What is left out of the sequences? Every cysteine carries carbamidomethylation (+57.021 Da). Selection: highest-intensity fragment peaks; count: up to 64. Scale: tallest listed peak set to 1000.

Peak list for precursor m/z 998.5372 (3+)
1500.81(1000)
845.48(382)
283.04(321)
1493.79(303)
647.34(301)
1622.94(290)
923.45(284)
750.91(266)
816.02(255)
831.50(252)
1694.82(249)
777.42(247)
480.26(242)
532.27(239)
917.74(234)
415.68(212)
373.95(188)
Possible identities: {"GLAHTGGTLDKLESIPGFNINQSAAQILK": "60%"}
Labelled peaks:
- 1500.81: y_14
- 750.91: y_14^2
- 480.26: b_5
- 923.45: b_10
- 647.34: b_13^2
- 1493.79: b_15

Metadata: This sample is of Sparus aurata origin. Sample details: material: liver; trial: overcrowding; time: 54 days. The digest was prepared with trypsin. Analysis was carried out on Q Exactive.